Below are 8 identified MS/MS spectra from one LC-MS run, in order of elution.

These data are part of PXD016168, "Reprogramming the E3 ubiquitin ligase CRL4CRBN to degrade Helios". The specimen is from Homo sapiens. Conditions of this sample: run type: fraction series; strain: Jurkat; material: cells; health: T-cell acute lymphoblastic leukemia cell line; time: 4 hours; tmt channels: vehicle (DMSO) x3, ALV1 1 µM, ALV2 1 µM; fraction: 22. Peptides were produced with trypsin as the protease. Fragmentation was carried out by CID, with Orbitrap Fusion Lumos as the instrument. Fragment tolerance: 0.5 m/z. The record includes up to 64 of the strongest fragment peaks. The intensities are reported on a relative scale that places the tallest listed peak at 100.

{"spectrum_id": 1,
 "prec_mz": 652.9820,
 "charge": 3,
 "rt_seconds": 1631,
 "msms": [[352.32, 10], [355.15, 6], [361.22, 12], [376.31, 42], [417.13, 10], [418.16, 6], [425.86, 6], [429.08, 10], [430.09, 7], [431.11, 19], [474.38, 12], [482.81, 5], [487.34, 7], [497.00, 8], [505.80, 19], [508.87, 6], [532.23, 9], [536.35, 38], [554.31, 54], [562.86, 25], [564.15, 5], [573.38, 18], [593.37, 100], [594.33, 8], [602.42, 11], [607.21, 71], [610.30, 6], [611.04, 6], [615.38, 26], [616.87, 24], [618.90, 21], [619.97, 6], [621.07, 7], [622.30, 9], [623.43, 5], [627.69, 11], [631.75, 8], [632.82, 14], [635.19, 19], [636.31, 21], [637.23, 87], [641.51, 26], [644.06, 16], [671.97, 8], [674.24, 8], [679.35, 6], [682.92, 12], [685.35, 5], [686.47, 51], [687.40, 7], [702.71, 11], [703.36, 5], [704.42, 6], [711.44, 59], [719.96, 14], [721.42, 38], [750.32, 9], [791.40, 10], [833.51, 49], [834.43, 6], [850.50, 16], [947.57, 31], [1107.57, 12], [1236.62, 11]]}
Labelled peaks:
| m/z | ion |
|---|---|
| 376.31 | y1 +K[TMT6plex] |
| 536.35 | y2 +C[Carbamidomethyl] |
| 593.37 | y3 +G |
| 721.42 | y4 +Q |
| 361.22 | y4++ |
| 850.50 | y5 +E |
| 425.86 | y5++ |
| 505.80 | y6++ +C[Carbamidomethyl] |
| 562.86 | y7++ +N |
| 636.31 | y8++ +F |
| 671.97 | y9++ +A |
| 487.34 | b2 +[TMT6plex]-EQ |
| 615.38 | b4 +GA |
| 686.47 | b5 +A |
| 833.51 | b6 +F |
| 947.57 | b7 +N |
| 474.38 | b7++ |
| 1107.57 | b8 +C[Carbamidomethyl] |
| 554.31 | b8++ |
| 1236.62 | b9 +E |
| 618.90 | b9++ |
| 682.92 | b10++ +Q |
| 711.44 | b11++ +G |
| 704.42 | y4-NH3 |
| 497.00 | y6-H2O++ |
| 594.33 | y3 isotope |
| 687.40 | b5 isotope |
| 834.43 | b6 isotope |
Proposed sequence: [TMT6plex]-EQGAAFNC[Carbamidomethyl]EQGC[Carbamidomethyl]K[TMT6plex] - secure, 99%
Calculated mass: 1955.9235 Da
Bonds covered: 10 of 12
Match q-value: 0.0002

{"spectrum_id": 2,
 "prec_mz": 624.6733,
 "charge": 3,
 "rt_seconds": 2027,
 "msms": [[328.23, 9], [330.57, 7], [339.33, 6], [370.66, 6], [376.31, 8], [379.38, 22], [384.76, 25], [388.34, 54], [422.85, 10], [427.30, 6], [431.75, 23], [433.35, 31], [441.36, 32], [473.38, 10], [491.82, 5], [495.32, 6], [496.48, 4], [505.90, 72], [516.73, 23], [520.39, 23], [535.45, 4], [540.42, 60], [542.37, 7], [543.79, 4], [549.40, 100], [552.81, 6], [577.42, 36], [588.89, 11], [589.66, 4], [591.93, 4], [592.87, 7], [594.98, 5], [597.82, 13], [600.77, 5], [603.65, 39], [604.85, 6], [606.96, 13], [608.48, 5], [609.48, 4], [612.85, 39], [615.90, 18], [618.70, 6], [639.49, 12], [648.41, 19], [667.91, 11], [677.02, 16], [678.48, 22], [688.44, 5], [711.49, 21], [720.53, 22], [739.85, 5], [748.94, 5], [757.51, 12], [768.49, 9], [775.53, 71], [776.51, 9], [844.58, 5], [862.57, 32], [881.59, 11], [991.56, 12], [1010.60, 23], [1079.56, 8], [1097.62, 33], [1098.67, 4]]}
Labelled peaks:
| m/z | ion |
|---|---|
| 376.31 | y1 +K[TMT6plex] |
| 433.35 | y2 +G |
| 520.39 | y3 +S |
| 577.42 | y4 +G |
| 678.48 | y5 +T |
| 775.53 | y6 +P |
| 388.34 | y6++ |
| 862.57 | y7 +S |
| 431.75 | y7++ |
| 991.56 | y8 +E |
| 552.81 | y9++ +L |
| 495.32 | b2 +[TMT6plex]-QH |
| 328.23 | b3++ +C[Carbamidomethyl] |
| 768.49 | b4 +L |
| 384.76 | b4++ |
| 881.59 | b5 +L |
| 441.36 | b5++ |
| 1010.60 | b6 +E |
| 1097.62 | b7 +S |
| 549.40 | b7++ |
| 597.82 | b8++ +P |
| 648.41 | b9++ +T |
| 677.02 | b10++ +G |
| 720.53 | b11++ +S |
| 757.51 | y6-H2O |
| 379.38 | y6-H2O++ |
| 844.58 | y7-H2O |
| 422.85 | y7-H2O++ |
| 540.42 | b7-H2O++ |
| 588.89 | b8-H2O++ |
| 639.49 | b9-H2O++ |
| 667.91 | b10-H2O++ |
| 711.49 | b11-H2O++ |
| 505.90 | b6++ or y12+++ |
| 776.51 | y6 isotope |
| 1098.67 | b7 isotope |
Proposed sequence: [TMT6plex]-QHC[Carbamidomethyl]LLESPTGSGK[TMT6plex] - secure, 99%
Calculated mass: 1870.9977 Da
Bonds covered: 11 of 12
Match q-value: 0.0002

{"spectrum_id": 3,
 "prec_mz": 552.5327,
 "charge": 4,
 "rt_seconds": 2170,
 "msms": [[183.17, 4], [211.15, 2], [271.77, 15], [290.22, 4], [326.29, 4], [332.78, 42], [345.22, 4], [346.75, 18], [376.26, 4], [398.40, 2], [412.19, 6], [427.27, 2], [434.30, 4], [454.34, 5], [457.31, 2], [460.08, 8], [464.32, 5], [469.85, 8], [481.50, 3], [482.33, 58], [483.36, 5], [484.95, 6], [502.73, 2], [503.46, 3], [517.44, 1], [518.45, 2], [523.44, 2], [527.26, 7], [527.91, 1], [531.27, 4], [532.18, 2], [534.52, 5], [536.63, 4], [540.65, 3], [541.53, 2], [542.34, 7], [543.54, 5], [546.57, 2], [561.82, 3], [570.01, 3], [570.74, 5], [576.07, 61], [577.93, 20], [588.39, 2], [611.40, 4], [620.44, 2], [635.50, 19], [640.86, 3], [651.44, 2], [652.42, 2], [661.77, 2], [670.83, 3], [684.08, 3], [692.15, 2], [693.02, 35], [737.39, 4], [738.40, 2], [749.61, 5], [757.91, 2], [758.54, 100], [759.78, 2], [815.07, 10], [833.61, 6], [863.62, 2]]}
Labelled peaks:
| m/z | ion |
|---|---|
| 542.34 | y4 |
| 271.77 | y4++ |
| 484.95 | y8++ |
| 534.52 | y9++ +V |
| 577.93 | y10++ +S |
| 635.50 | y11++ +D |
| 693.02 | y12++ +D |
| 758.54 | y13++ +M |
| 815.07 | y14++ +L |
| 863.62 | y15++ +P |
| 576.07 | y15+++ |
| 345.22 | b1 +[TMT6plex]-D |
| 482.33 | b2 +H |
| 346.75 | b4++ +PL |
| 469.85 | b6++ +MD |
| 670.83 | b10++ |
| 833.61 | b13++ +PID |
| 464.32 | b2-H2O |
| 454.34 | a2 |
| 483.36 | b2 isotope |
Proposed sequence: [TMT6plex]-DHPLMDDSVTPIDNRPR - secure, 99%
Calculated mass: 2206.1004 Da
Bonds covered: 11 of 16
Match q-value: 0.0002

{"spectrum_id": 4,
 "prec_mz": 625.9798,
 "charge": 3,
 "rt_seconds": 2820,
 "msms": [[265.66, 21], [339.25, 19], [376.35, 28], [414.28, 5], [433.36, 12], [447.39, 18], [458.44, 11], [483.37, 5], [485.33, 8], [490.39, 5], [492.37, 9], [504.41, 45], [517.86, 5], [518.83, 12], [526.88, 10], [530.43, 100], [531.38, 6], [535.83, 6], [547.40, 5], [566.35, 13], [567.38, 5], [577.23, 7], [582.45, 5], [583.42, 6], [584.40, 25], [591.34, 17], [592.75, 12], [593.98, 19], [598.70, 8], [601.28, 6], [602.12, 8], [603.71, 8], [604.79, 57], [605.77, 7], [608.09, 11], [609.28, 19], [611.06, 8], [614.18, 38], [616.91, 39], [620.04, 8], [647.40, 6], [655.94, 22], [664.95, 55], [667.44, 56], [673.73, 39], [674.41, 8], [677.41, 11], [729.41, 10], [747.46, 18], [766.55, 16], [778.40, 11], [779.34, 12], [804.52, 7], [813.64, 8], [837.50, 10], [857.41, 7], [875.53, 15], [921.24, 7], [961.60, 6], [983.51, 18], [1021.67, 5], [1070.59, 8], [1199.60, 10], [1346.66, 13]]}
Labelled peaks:
| m/z | ion |
|---|---|
| 376.35 | y1 +K[TMT6plex] |
| 433.36 | y2 +G |
| 530.43 | y3 +P |
| 265.66 | y3++ |
| 677.41 | y4 +M[Oxidation] |
| 339.25 | y4++ |
| 447.39 | y6++ +SE |
| 490.39 | b2 +[TMT6plex]-LM[Oxidation] |
| 983.51 | b6 |
| 492.37 | b6++ |
| 1070.59 | b7 +S |
| 535.83 | b7++ |
| 1199.60 | b8 +E |
| 1346.66 | b9 +M[Oxidation] |
| 673.73 | b9++ |
| 875.53 | y6-H2O |
| 483.37 | b6-H2O++ |
| 526.88 | b7-H2O++ |
| 591.34 | b8-H2O++ |
| 664.95 | b9-H2O++ |
| 620.04 | precursor-H2O+++ |
| 531.38 | y3 isotope |
Proposed sequence: [TMT6plex]-LM[Oxidation]YDNTSEM[Oxidation]PGK[TMT6plex] - secure, 99%
Calculated mass: 1874.9160 Da
Bonds covered: 7 of 11
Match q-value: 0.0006

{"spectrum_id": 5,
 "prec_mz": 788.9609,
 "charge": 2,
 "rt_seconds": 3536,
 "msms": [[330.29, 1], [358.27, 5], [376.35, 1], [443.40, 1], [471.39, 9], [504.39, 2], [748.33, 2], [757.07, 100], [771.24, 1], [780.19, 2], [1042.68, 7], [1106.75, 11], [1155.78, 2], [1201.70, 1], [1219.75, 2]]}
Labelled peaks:
| m/z | ion |
|---|---|
| 376.35 | y1 +K[TMT6plex] |
| 504.39 | y2 +Q |
| 1106.75 | y8 |
| 1219.75 | y9 +L |
| 471.39 | b2 +[TMT6plex]-QL |
| 330.29 | a1 |
| 443.40 | a2 |
| 780.19 | precursor-H2O++ |
Proposed sequence: [TMT6plex]-QLPGSM[Oxidation]TIQK[TMT6plex] - probable, 90%
Calculated mass: 1575.9060 Da
Bonds covered: 4 of 9
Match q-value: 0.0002

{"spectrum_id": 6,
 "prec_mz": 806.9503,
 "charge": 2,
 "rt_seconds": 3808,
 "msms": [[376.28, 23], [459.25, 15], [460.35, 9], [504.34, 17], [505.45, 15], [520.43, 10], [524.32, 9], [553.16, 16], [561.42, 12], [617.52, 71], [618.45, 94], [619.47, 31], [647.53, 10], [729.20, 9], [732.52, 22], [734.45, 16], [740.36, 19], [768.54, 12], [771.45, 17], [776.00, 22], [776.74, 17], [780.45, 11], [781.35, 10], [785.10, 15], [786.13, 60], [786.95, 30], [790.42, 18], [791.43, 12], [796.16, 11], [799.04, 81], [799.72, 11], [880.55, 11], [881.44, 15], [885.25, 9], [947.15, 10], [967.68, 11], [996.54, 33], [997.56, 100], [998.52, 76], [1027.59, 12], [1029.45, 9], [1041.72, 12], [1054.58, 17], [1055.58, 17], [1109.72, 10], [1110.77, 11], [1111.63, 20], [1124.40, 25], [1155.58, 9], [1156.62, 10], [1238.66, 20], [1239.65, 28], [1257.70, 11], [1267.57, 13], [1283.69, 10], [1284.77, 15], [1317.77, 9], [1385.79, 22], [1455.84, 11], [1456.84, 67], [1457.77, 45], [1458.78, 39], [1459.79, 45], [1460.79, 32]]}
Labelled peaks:
| m/z | ion |
|---|---|
| 376.28 | y1 +K[TMT6plex] |
| 504.34 | y2 +Q |
| 617.52 | y3 +I |
| 732.52 | y4 +D |
| 459.25 | b2 +[TMT6plex]-TQ |
| 647.53 | b4 +TS |
| 734.45 | b5 +S |
| 881.44 | b6 +F |
| 996.54 | b7 +D |
| 1109.72 | b8 +I |
Proposed sequence: [TMT6plex]-TQTSSFDIQK[TMT6plex] - probable, 90%
Calculated mass: 1611.8874 Da
Bonds covered: 7 of 9
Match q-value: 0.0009

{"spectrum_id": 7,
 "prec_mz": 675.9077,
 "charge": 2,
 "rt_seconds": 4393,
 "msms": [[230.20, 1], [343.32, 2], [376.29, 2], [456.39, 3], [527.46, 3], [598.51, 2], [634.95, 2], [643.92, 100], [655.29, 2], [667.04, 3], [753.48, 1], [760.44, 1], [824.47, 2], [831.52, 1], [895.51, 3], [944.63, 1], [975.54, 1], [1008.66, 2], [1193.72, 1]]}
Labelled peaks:
| m/z | ion |
|---|---|
| 376.29 | y1 +K[TMT6plex] |
| 895.51 | y6 |
| 1008.66 | y7 +L |
| 343.32 | b1 +[TMT6plex]-L |
| 456.39 | b2 +L |
| 527.46 | b3 +A |
| 598.51 | b4 +A |
| 975.54 | b7 +TM[Oxidation]E |
| 667.04 | precursor-H2O++ |
Proposed sequence: [TMT6plex]-LLAATM[Oxidation]EK[TMT6plex] - probable, 90%
Calculated mass: 1349.7994 Da
Bonds covered: 5 of 7
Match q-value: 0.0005

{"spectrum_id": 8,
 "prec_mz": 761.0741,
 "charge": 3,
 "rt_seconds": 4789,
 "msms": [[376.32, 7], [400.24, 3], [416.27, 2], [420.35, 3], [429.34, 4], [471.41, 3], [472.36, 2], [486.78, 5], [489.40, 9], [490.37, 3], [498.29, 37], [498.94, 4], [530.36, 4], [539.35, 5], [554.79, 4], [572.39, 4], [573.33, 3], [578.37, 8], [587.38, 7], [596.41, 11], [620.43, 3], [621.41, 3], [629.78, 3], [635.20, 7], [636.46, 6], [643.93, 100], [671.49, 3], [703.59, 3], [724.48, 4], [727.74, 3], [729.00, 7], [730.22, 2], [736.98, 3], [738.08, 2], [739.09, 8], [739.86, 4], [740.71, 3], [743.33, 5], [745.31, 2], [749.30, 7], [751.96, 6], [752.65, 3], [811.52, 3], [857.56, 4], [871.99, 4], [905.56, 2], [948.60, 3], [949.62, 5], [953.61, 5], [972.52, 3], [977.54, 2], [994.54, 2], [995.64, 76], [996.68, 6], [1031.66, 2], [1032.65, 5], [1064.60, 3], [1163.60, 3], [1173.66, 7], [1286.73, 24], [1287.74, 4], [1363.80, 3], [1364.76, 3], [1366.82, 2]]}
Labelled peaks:
| m/z | ion |
|---|---|
| 376.32 | y1 +K[TMT6plex] |
| 539.35 | y2 +Y |
| 596.41 | y3 +G |
| 724.48 | y4 +Q |
| 811.52 | y5 +S |
| 995.64 | y7 +PS |
| 498.29 | y7++ |
| 416.27 | b2 +[TMT6plex]-VS |
| 671.49 | b5 +PAS |
| 857.56 | b7 +SV |
| 972.52 | b8 +D |
| 530.36 | b9++ +S |
| 1173.66 | b10 +N |
| 587.38 | b10++ |
| 1286.73 | b11 +I |
| 643.93 | b11++ |
| 871.99 | b16++ |
| 953.61 | b17++ +Y |
| 489.40 | y7-H2O++ |
| 996.68 | y7 isotope |
| 1287.74 | b11 isotope |
Proposed sequence: [TMT6plex]-VSPASSVDSNIPSSQGYK[TMT6plex] - secure, 99%
Calculated mass: 2280.2003 Da
Bonds covered: 12 of 17
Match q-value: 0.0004